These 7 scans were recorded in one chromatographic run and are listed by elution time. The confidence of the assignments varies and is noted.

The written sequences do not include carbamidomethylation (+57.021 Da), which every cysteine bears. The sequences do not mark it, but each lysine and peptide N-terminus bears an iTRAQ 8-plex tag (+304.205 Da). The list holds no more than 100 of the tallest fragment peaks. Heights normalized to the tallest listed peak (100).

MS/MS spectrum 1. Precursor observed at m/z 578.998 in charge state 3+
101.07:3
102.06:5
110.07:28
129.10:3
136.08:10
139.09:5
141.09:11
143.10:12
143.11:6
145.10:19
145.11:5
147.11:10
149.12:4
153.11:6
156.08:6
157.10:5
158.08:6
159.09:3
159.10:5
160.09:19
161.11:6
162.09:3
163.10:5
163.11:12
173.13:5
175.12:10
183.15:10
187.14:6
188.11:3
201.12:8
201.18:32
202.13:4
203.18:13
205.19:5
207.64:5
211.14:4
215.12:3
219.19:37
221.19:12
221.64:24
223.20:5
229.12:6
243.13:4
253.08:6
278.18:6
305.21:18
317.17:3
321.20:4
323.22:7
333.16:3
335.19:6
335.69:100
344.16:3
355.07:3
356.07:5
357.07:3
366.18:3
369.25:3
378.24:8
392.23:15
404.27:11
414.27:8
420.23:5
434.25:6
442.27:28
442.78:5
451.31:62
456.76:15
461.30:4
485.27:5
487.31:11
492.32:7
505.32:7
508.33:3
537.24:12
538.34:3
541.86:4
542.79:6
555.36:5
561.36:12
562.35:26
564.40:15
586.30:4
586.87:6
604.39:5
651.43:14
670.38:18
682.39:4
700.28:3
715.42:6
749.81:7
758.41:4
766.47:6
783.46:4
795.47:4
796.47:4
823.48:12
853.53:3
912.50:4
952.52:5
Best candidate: HLDLEGN[Deamidated]SIK (0.99)
Neutral mass: 1733.972 Da
Fragment annotation: b3^2+ = 335.69 | y1 = 451.31 | imm H = 110.07 | b1 = 442.27 | b1^2+ = 221.64 | b3 = 670.38 | b4^2+ = 392.23 | b5^2+ = 456.76 | y2 = 564.40 | y3 = 651.43 | y5 = 823.48 | a1 = 414.27 | b2^2+ = 278.18 | y4 = 766.47 | b7^2+ = 542.79 | b2 = 555.36 | imm E = 102.06 | b6^2+ = 485.27 | y6 = 952.52 | b4 = 783.46 | b8^2+ = 586.30 | b5 = 912.50

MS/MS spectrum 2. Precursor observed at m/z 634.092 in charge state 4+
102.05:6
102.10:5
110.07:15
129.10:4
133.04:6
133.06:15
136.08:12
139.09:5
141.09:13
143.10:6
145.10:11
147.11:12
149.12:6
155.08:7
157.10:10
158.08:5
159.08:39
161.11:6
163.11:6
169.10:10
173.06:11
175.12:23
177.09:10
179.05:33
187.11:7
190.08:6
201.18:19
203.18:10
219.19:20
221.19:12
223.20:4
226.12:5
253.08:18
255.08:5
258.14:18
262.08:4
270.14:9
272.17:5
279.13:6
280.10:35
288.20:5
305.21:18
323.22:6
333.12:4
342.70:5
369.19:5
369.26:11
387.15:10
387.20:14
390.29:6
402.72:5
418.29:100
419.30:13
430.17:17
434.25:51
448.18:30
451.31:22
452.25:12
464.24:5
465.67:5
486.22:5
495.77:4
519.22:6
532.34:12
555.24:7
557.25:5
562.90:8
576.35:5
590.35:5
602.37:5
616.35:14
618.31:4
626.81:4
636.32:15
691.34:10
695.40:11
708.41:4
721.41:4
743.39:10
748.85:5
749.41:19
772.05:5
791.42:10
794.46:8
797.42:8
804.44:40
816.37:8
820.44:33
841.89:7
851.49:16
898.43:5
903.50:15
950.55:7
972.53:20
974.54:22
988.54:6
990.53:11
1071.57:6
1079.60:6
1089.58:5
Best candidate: KLADDESYRDLSNLER isolated at M+1 (0.65)
Neutral mass: 2532.339 Da (M+1 peak)
Fragment annotation: y1 = 175.12 | imm Y = 136.08 | b1^2+ = 369.26 | y11^2+ = 691.34 | y14^2+ = 841.89 | imm E = 102.05 | y12^2+ = 748.85 | b5^2+ = 576.35 | y15^2+ = 898.43 | y10^2+ = 626.81 | y5 = 618.31

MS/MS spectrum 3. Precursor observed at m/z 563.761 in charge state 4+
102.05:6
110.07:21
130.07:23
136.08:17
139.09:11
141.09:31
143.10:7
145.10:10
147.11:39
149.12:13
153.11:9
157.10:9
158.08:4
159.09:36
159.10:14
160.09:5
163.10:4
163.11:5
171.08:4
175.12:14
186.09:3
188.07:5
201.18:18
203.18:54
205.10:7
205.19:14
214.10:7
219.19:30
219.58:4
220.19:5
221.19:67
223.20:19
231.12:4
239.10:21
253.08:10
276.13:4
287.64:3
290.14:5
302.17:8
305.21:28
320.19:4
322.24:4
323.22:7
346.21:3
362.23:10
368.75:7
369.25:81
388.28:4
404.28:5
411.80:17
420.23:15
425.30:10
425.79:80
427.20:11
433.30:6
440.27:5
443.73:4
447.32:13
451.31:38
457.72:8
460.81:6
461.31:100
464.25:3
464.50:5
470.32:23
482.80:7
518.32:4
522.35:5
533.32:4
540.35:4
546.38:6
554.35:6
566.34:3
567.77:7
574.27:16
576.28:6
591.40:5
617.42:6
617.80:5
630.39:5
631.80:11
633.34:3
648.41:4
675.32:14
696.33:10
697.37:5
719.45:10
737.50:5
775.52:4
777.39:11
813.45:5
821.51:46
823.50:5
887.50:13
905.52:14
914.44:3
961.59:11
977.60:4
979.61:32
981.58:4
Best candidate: DLEDHYGQEWTFHDR (0.98)
Neutral mass: 2251.015 Da
Fragment annotation: imm W = 159.09 | imm H = 110.07 | imm Y = 136.08 | y4 = 574.27 | b1 = 420.23 | y5 = 675.32 | y1 = 175.12 | b4 = 777.39 | b8^2+ = 631.80 | y3 = 427.20 | b9^2+ = 696.33 | b5^2+ = 457.72 | y3-H2O^2+ = 205.10 | b7^2+ = 567.77 | y3^2+ = 214.10 | imm E = 102.05 | y2 = 290.14 | b2 = 533.32 | y4^2+ = 287.64 | b5 = 914.44

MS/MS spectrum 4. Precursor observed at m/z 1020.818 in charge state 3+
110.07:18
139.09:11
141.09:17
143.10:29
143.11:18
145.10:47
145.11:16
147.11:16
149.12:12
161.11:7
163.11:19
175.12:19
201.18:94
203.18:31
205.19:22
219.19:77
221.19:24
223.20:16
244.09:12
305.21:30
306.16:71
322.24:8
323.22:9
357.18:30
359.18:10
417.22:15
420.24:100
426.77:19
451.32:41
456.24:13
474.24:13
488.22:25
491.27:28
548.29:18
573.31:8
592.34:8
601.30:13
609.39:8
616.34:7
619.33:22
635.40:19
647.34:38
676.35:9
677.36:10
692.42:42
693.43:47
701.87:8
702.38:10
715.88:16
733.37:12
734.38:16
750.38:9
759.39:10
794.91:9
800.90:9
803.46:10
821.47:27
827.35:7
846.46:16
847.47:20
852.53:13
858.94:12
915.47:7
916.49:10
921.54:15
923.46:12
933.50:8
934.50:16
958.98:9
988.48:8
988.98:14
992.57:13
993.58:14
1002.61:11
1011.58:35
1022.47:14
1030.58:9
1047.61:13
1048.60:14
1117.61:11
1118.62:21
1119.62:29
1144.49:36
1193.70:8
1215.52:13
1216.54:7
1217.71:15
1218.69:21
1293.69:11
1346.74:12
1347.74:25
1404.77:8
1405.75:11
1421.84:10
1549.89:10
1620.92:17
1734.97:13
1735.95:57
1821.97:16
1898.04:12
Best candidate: KDYYDHSAQEAPGYWGYDMR (0.98)
Neutral mass: 3059.432 Da
Fragment annotation: y2 = 306.16 | b5^2+ = 647.34 | y9 = 1144.49 | tag ion = 305.21 | b2^2+ = 426.77 | y1 = 175.12 | imm H = 110.07 | b6^2+ = 715.88 | b2 = 852.53 | y10 = 1215.52 | b9^2+ = 858.94 | b10^2+ = 923.46 | b5 = 1293.69 | b7^2+ = 759.39 | b7-H2O^2+ = 750.38 | b8^2+ = 794.91 | b11^2+ = 958.98 | y6 = 827.35

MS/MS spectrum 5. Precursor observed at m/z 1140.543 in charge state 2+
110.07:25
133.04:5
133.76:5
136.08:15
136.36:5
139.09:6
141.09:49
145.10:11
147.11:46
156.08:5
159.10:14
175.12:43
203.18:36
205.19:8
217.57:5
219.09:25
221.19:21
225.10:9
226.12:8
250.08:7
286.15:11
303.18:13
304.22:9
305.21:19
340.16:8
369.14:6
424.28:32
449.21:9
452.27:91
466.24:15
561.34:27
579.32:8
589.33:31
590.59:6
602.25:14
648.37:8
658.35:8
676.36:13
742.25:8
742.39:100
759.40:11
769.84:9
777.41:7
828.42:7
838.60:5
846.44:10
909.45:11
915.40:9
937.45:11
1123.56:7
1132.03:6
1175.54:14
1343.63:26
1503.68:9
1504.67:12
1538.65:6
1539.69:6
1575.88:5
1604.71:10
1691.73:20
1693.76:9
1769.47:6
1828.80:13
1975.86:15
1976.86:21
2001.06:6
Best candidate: FHSTCPAGNFDYIYQR (0.99)
Neutral mass: 2279.071 Da
Fragment annotation: y5 = 742.39 | b1 = 452.27 | y1 = 175.12 | a1 = 424.28 | b2 = 589.33 | a2 = 561.34 | y11 = 1343.63 | imm H = 110.07 | y14 = 1691.73 | imm Y = 136.08 | y3 = 466.24 | internal PAGNFD = 602.25 | y9 = 1175.54 | y15 = 1828.80 | b3 = 676.36 | y2 = 303.18 | b4-H2O = 759.40 | y2-NH3 = 286.15 | a5 = 909.45 | b5 = 937.45 | y13 = 1604.71 | y3-NH3 = 449.21 | y12 = 1503.68 | internal HS = 225.10 | b11^2+ = 769.84 | a3 = 648.37 | y4 = 579.32 | b3-H2O = 658.35 | internal PAG = 226.12 | internal PAGN = 340.16 | b4 = 777.41 | precursor-NH3^2+ = 1132.03 | imm C(cam) = 133.04

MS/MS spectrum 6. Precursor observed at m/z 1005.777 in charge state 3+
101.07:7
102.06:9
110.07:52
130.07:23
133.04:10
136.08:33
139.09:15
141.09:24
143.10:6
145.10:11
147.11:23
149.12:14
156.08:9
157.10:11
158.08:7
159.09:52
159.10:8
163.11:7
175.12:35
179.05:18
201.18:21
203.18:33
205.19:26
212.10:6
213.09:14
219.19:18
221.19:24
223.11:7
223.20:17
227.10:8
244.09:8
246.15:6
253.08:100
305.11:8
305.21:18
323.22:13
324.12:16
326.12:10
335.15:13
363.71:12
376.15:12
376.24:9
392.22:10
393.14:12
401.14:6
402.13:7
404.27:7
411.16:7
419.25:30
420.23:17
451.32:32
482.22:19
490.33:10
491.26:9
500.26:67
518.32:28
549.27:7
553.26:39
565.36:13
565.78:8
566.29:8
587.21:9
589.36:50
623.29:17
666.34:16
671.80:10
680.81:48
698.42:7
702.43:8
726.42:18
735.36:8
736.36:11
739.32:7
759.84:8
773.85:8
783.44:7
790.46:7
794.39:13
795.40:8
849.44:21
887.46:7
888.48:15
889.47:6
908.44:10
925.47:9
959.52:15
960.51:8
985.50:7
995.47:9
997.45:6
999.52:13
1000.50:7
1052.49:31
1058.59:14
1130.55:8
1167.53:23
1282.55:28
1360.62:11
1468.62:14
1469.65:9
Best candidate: NVAHGTDMNDWWDN[Deamidated]GSNQIAFCR isolated at M+2 (0.85); alternatively NVAHGTDMN[Deamidated]DWWDNGSNQIAFCR isolated at M+2 (0.05)
Neutral mass: 3014.309 Da (M+2 peak)
Fragment annotation (best match): b7^2+ = 500.26 | imm W = 159.09 | imm H = 110.07 | b3 = 589.36 | y4 = 553.26 | y1 = 175.12 | y9 = 1052.49 | b1 = 419.25 | y11 = 1282.55 | b2 = 518.32 | y10 = 1167.53 | y3 = 482.22 | b4 = 726.42 | y5 = 666.34 | y12 = 1468.62 | y2 = 335.15 | b7 = 999.52 | y6 = 794.39 | b4^2+ = 363.71 | b5^2+ = 392.22 | imm C(cam) = 133.04 | a2 = 490.33 | b10-NH3^2+ = 671.80 | y7 = 908.44 | b7-H2O^2+ = 491.26 | y8 = 995.47 | b8 = 1130.55 | b8^2+ iso1 = 566.29 | b8^2+ = 565.78 | internal HGTD = 411.16 | a4 = 698.42 | imm Q = 101.07 | b5 = 783.44

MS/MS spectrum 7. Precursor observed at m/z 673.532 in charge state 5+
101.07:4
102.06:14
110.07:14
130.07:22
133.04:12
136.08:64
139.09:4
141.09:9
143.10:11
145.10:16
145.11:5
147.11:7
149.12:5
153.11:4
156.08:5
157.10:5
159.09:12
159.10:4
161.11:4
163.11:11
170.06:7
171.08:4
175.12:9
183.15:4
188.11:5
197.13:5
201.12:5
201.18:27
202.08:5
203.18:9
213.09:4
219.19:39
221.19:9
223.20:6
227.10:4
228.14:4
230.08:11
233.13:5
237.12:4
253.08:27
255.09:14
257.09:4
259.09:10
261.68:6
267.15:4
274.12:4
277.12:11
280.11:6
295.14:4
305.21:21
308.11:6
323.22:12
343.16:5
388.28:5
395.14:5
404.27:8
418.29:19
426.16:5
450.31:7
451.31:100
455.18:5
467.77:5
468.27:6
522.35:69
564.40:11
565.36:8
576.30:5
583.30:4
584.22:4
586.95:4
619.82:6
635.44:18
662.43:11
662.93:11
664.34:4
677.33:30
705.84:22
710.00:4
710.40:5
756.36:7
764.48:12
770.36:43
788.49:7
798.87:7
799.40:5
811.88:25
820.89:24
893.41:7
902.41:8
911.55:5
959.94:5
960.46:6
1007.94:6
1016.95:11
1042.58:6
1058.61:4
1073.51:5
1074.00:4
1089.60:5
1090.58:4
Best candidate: NYRPVCGSDGETYN[Deamidated]NICFFEIAK (0.50); alternatively NYRPVCGSDGETYNN[Deamidated]ICFFEIAK (0.35); alternatively NYRPVCGSDGETYNNICFFEIAK isolated at M+1 (0.15)
Neutral mass: 3362.624 Da
Fragment annotation (best match): y1 = 451.31 | y2 = 522.35 | imm Y = 136.08 | b11^2+ = 770.36 | b9^2+ = 677.33 | b12-H2O^2+ = 811.88 | b12^2+ = 820.89 | b10^2+ = 705.84 | y3 = 635.44 | imm E = 102.06 | imm C(cam) = 133.04 | y4 = 764.48 | internal N[Deamidated]N = 230.08 | b15^2+ = 1016.95 | internal FE = 277.12 | b13^2+ = 902.41 | b13-H2O^2+ = 893.41 | internal CF-CO = 280.11 | b15-H2O^2+ = 1007.94 | internal CF = 308.11 | b5^2+ iso1 = 468.27 | y2^2+ = 261.68 | b8^2+ = 619.82 | b5^2+ = 467.77 | y5 = 911.55 | b14^2+ = 959.94 | internal PV = 197.13 | internal N[Deamidated]N-CO = 202.08 | b7^2+ = 576.30 | internal N[Deamidated]NI = 343.16 | internal CFF = 455.18 | b16^2+ = 1073.51 | internal IC = 274.12 | internal CFFE = 584.22 | internal FF-CO = 267.15 | y6 = 1058.61 | internal FF = 295.14 | internal NI = 228.14

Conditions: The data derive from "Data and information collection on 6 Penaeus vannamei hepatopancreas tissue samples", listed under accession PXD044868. Taxon: Penaeus vannamei. Recorded for this sample: material: hepatopancreas; treatment: white spot syndrome virus infection; time: 12 h post infection. The proteins underwent trypsin digestion. Acquired on Q Exactive HF.